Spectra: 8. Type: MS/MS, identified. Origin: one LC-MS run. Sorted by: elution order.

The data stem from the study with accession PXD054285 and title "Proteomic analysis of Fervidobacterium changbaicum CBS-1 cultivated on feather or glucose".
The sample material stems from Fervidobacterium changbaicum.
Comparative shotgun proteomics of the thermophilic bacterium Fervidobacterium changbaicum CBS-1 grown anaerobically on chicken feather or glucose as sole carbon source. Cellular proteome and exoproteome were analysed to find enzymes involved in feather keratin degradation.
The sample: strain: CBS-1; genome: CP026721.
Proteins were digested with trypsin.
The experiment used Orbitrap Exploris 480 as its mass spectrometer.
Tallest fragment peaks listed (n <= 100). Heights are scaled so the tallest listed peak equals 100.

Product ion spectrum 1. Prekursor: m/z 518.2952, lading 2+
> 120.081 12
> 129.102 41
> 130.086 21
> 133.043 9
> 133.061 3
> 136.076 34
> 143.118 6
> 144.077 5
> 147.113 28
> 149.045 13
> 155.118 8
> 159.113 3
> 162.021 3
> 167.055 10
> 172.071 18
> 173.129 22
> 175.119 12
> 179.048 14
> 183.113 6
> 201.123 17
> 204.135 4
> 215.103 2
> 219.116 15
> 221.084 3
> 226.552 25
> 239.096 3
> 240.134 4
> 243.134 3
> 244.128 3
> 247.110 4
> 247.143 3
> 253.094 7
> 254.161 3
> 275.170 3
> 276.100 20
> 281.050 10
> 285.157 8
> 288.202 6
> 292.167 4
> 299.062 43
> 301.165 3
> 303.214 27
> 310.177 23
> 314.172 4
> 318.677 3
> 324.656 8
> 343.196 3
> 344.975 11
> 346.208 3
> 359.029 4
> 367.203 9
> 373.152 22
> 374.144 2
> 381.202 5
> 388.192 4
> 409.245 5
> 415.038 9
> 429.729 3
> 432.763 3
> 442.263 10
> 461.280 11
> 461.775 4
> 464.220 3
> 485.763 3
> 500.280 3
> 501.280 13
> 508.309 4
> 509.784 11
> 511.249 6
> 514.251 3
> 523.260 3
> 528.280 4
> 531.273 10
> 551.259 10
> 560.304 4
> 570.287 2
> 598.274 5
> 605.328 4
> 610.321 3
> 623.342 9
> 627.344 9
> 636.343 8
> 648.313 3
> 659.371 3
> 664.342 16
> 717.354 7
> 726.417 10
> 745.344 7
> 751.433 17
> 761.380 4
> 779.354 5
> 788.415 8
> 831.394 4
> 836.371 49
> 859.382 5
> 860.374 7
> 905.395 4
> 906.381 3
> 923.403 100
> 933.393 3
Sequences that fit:
  NGIKDVVYK | 99%
Molecular formula: C47H78N12O14
Matched intensity: 29%
Bonds covered: 8 of 8
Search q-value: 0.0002
Explained peaks:
- 147.113: y(1)
- 310.177: y(2)
- 409.245: y(3)
- 508.309: y(4)
- 623.342: y(5)
- 751.433: y(6)
- 432.763: y(7)(2+)
- 461.280: y(8)(2+)
- 172.071: b(2)
- 285.157: b(3)
- 528.280: b(5)
- 627.344: b(6)
- 314.172: b(6)(2+)
- 726.417: b(7)
- 129.102: y(1)-H2O
- 130.086: y(1)-NH3
- 292.167: y(2)-H2O
- 605.328: y(5)-H2O
- 511.249: b(5)-NH3
- 610.321: b(6)-NH3
- 144.077: a(2)
- 500.280: a(5)
- 509.784: parent-NH3(2+)
- 343.196: int. KDV
- 136.076: imm(Y)
Further peaks fit a co-eluting peptide: M[Oxidation]VEVVDAAGK (2+), giving y(2) 204.135, b(2) 247.110, y(3) 275.170, y(4) 346.208, y(6) 560.304, y(7) 659.371, y(8) 788.415, b(8) 831.394

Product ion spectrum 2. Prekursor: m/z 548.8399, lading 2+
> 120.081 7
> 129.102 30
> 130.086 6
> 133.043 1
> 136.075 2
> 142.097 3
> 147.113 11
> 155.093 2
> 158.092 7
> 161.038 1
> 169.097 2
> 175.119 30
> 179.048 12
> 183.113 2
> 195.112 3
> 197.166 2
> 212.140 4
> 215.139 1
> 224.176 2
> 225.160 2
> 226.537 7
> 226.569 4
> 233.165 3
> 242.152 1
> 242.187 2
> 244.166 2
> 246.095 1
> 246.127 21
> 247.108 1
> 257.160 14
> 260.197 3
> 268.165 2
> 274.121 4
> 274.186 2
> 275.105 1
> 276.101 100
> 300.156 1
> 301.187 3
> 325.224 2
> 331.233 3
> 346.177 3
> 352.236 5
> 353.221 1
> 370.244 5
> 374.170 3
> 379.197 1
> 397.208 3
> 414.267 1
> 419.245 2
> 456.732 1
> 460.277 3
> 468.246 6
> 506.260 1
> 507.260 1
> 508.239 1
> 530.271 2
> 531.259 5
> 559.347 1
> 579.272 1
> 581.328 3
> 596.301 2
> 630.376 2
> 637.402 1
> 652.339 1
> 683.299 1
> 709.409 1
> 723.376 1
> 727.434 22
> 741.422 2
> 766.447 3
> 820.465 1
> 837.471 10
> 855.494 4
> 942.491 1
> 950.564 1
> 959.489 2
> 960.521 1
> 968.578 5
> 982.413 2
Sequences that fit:
  KLQPAVEAIK | 99%
Molecular formula: C50H89N13O14
Matched intensity: 30%
Bonds covered: 9 of 9
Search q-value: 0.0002
Explained peaks:
- 147.113: y(1)
- 260.197: y(2)
- 331.233: y(3)
- 460.277: y(4)
- 559.347: y(5)
- 630.376: y(6)
- 727.434: y(7)
- 855.494: y(8)
- 968.578: y(9)
- 242.187: b(2)
- 370.244: b(3)
- 637.402: b(6)
- 766.447: b(7)
- 419.245: b(8)(2+)
- 950.564: b(9)
- 129.102: y(1)-H2O
- 130.086: y(1)-NH3
- 224.176: b(2)-H2O
- 225.160: b(2)-NH3
- 352.236: b(3)-H2O
- 353.221: b(3)-NH3
- 268.165: int. PAV
- 300.156: int. AVE
- 397.208: int. PAVE
- 468.246: int. PAVEA
- 581.328: int. PAVEAI

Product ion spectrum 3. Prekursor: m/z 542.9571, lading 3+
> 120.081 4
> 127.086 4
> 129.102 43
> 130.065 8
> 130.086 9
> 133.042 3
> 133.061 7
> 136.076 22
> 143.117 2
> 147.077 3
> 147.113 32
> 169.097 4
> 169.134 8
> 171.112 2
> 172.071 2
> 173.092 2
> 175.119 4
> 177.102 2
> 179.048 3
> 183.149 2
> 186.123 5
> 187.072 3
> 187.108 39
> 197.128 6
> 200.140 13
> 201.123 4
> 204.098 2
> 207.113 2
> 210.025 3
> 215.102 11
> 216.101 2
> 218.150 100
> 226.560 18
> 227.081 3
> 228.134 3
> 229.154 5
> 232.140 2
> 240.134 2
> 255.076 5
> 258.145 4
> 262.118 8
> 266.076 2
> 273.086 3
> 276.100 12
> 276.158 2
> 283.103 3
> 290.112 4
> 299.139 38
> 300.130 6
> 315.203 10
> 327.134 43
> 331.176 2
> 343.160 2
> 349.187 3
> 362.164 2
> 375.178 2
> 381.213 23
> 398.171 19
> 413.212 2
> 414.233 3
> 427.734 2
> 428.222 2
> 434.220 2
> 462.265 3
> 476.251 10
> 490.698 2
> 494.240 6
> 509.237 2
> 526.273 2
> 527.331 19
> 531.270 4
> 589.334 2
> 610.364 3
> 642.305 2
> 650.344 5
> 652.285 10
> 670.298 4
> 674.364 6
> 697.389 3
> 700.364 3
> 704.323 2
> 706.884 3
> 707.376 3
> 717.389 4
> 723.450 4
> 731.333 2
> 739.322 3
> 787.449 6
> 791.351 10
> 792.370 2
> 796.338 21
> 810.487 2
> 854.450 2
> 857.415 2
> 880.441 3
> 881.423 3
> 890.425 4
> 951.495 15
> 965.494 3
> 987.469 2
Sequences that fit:
  DVLGKYPHQISGGQK | 99%
Molecular formula: C72H115N21O22
Matched intensity: 28%
Bonds covered: 8 of 14
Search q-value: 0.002
Explained peaks:
- 147.113: y(1)
- 476.251: y(5)
- 589.334: y(6)
- 717.389: y(7)
- 854.450: y(8)
- 427.734: y(8)(2+)
- 951.495: y(9)
- 650.344: y(12)(2+)
- 706.884: y(13)(2+)
- 215.102: b(2)
- 129.102: y(1)-H2O
- 130.086: y(1)-NH3
- 258.145: y(2)-NH3
- 700.364: y(7)-NH3
- 187.108: a(2)
- 349.187: int. GKY
- 526.273: int. KYPH
- 136.076: imm(Y)
Further peaks fit a co-eluting peptide: NGQLM[Oxidation]PVVGR (2+), giving b(2) 172.071, y(1) 175.119, y(2) 232.140, b(3) 300.130, b(4) 413.212, y(5) 527.331, y(6) 674.364, y(7) 787.449

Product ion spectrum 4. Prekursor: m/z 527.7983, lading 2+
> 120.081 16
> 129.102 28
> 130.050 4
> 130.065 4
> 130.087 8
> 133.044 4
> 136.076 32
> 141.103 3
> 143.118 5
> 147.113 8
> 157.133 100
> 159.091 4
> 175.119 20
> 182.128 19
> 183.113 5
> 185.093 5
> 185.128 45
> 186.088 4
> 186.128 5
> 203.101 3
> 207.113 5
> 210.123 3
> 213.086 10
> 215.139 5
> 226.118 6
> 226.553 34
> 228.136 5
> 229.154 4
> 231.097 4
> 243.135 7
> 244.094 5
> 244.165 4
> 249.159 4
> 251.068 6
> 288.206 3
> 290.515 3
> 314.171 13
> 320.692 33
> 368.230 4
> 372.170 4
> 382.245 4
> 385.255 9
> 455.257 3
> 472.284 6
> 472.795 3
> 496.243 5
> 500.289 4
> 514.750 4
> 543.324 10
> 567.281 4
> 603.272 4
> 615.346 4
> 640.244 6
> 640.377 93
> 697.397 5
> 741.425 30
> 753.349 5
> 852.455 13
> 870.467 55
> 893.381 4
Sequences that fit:
  AIETPASPIR | 99%
Molecular formula: C46H79N13O15
Matched intensity: 63%
Bonds covered: 8 of 9
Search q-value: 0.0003
Explained peaks:
- 175.119: y(1)
- 288.206: y(2)
- 385.255: y(3)
- 472.284: y(4)
- 543.324: y(5)
- 640.377: y(6)
- 320.692: y(6)(2+)
- 741.425: y(7)
- 870.467: y(8)
- 185.128: b(2)
- 314.171: b(3)
- 368.230: y(3)-NH3
- 455.257: y(4)-NH3
- 852.455: y(8)-H2O
- 157.133: a(2)
- 185.093: int. SP
- 203.101: int. ET-CO
- 213.086: int. ET-H2O
- 215.139: int. IE-CO
- 231.097: int. ET
- 243.135: int. IE

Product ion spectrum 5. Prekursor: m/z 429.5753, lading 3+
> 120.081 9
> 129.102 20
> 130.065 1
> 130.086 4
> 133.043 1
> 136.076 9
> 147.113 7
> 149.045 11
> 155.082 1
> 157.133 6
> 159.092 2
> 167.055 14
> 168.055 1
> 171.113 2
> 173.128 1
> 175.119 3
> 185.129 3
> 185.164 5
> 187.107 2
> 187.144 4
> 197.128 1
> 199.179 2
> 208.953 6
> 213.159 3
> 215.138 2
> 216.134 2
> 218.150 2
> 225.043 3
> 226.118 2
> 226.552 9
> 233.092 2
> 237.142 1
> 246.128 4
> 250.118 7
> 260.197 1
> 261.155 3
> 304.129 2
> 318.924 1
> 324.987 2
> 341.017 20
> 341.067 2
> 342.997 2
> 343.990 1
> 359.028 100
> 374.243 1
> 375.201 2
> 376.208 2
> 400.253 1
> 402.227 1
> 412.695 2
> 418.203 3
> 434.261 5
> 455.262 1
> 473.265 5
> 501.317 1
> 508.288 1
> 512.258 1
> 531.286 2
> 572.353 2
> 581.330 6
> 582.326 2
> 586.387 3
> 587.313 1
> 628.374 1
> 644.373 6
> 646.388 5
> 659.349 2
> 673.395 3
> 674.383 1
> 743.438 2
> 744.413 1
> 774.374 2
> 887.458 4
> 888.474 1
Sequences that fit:
  IASKLDWPGTAK | 90%
Molecular formula: C59H95N15O17
Matched intensity: 18%
Bonds covered: 9 of 11
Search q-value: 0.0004
Explained peaks:
- 147.113: y(1)
- 218.150: y(2)
- 473.265: y(5)
- 237.142: y(5)(2+)
- 659.349: y(6)
- 774.374: y(7)
- 887.458: y(8)
- 508.288: y(9)(2+)
- 587.313: y(11)(2+)
- 185.129: b(2)
- 400.253: b(4)
- 628.374: b(6)
- 129.102: y(1)-H2O
- 130.086: y(1)-NH3
- 455.262: y(5)-H2O
- 157.133: a(2)
- 159.092: imm(W)

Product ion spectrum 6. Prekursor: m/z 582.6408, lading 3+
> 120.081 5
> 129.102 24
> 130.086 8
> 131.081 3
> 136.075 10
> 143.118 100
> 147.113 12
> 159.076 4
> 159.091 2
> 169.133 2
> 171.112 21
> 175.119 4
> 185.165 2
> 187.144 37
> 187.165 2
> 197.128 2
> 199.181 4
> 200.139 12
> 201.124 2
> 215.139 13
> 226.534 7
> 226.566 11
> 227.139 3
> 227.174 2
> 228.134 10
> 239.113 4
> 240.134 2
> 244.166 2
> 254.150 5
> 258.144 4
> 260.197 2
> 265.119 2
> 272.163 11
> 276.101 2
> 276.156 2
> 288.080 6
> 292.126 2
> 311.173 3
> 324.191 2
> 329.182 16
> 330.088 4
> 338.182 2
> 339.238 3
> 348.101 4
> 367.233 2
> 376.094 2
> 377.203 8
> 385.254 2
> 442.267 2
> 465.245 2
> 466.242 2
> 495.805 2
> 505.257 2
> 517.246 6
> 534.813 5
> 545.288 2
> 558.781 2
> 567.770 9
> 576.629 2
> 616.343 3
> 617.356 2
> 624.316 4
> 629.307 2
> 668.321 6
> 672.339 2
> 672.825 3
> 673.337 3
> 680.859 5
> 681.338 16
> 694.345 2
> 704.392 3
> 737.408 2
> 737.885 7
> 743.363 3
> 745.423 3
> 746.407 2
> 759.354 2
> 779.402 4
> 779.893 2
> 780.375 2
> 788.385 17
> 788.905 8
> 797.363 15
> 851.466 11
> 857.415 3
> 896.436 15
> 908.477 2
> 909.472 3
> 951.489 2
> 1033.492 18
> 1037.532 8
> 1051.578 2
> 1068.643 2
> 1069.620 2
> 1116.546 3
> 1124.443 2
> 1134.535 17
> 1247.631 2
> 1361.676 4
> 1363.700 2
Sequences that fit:
  GITINITHVEYQTEK | 99%
Molecular formula: C77H124N20O26
Matched intensity: 70%
Bonds covered: 13 of 14
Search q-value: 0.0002
Explained peaks:
- 147.113: y(1)
- 276.156: y(2)
- 377.203: y(3)
- 505.257: y(4)
- 668.321: y(5)
- 797.363: y(6)
- 896.436: y(7)
- 1033.492: y(8)
- 517.246: y(8)(2+)
- 1134.535: y(9)
- 567.770: y(9)(2+)
- 1247.631: y(10)
- 624.316: y(10)(2+)
- 1361.676: y(11)
- 681.338: y(11)(2+)
- 737.885: y(12)(2+)
- 171.112: b(2)
- 272.163: b(3)
- 129.102: y(1)-H2O
- 130.086: y(1)-NH3
- 258.144: y(2)-H2O
- 1116.546: y(9)-H2O
- 672.339: y(11)-H2O(2+)
- 672.825: y(11)-NH3(2+)
- 779.402: y(13)-H2O(2+)
- 779.893: y(13)-NH3(2+)
- 254.150: b(3)-H2O
- 367.233: b(4)-H2O
- 143.118: a(2)
- 244.166: a(3)
- 576.629: parent-H2O(3+)
- 187.144: int. IT-CO
- 197.128: int. IT-H2O
- 200.139: int. IN-CO
- 215.139: int. IT
- 228.134: int. IN
- 239.113: int. TH
- 292.126: int. YQ
- 311.173: int. TIN-H2O
- 329.182: int. TIN
- 338.182: int. THV
- 442.267: int. ITIN
- 466.242: int. NITH
- 136.075: imm(Y)

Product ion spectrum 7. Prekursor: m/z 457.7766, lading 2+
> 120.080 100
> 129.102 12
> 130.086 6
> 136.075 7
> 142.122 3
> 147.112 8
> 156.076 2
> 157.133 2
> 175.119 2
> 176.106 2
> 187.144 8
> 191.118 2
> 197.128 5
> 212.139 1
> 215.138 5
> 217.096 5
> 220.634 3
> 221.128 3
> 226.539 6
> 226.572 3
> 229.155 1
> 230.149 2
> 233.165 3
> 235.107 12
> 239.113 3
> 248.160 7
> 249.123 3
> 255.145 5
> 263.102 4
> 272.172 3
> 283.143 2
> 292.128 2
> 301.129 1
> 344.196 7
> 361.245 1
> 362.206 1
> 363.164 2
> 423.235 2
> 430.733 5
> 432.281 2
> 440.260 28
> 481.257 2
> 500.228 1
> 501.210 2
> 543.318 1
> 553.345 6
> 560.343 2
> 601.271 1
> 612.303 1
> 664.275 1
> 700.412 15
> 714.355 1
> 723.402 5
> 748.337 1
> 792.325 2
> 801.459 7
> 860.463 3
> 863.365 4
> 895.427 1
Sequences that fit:
  ITFLPAPR | 99%
Molecular formula: C44H71N11O10
Matched intensity: 60%
Bonds covered: 6 of 7
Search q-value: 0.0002
Explained peaks:
- 175.119: y(1)
- 272.172: y(2)
- 440.260: y(4)
- 220.634: y(4)(2+)
- 553.345: y(5)
- 700.412: y(6)
- 801.459: y(7)
- 215.138: b(2)
- 362.206: b(3)
- 255.145: y(2)-NH3
- 423.235: y(4)-NH3
- 197.128: b(2)-H2O
- 344.196: b(3)-H2O
- 187.144: a(2)
- 221.128: int. TF-CO
- 249.123: int. TF
- 120.080: imm(F)
Further peaks fit a co-eluting peptide: FDFTHYQALTK (3+), giving y(1) 147.112, y(2) 248.160, b(2) 263.102, y(3) 361.245, y(4) 432.281, y(5) 560.343, y(6) 723.402, y(7) 860.463

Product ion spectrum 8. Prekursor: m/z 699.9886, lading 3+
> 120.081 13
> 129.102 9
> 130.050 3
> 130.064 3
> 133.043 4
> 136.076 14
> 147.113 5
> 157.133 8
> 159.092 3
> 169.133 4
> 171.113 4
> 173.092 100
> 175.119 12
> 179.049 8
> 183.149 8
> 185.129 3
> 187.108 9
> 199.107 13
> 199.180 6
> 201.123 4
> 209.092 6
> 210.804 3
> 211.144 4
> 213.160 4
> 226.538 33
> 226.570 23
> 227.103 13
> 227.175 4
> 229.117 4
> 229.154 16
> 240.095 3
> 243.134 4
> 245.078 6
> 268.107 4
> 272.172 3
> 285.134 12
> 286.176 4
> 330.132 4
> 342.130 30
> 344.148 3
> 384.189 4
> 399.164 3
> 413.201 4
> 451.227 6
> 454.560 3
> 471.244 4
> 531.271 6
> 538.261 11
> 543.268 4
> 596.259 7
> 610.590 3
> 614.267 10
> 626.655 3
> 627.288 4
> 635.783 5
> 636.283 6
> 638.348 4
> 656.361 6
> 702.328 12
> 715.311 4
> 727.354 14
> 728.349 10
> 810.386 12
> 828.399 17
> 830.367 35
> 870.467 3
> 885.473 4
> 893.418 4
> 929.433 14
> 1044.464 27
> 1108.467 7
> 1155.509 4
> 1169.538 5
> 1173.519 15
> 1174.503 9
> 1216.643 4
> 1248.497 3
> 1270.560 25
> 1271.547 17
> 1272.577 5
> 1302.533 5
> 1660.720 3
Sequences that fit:
  FHNGSALTPEDVEYSFER | 99%
Molecular formula: C93H132N24O32
Matched intensity: 36%
Bonds covered: 10 of 17
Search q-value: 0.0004
Explained peaks:
- 175.119: y(1)
- 451.227: y(3)
- 538.261: y(4)
- 830.367: y(6)
- 929.433: y(7)
- 1044.464: y(8)
- 1270.560: y(10)
- 635.783: y(10)(2+)
- 285.134: b(2)
- 614.267: b(6)
- 727.354: b(7)
- 828.399: b(8)
- 596.259: b(6)-H2O
- 810.386: b(8)-H2O
- 286.176: int. ALT
- 342.130: int. PED
- 120.081: imm(F)
- 136.076: imm(Y)
- 636.283: y(10)(2+) M+1